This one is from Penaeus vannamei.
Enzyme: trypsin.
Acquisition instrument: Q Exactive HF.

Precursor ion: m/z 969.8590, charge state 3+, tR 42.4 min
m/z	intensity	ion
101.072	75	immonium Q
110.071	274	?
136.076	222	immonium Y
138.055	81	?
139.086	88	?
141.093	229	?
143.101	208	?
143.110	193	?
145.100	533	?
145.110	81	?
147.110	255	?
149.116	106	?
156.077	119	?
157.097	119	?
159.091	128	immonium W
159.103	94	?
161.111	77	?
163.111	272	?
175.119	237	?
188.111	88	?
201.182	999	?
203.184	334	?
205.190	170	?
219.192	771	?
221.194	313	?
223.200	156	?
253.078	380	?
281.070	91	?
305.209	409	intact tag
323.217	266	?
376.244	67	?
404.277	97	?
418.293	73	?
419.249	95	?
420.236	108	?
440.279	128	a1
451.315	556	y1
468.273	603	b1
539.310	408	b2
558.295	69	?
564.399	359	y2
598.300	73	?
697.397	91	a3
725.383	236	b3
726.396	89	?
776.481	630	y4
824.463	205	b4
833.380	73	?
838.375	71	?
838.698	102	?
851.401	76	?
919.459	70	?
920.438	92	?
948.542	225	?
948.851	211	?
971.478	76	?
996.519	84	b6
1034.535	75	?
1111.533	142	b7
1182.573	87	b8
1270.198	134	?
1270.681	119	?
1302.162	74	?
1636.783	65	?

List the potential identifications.
1. (itraq8)-YAWVGDDAM(ox)EIQK(itraq8)PDIK(itraq8) [almost certain]

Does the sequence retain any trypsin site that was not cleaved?
The peptide contains none.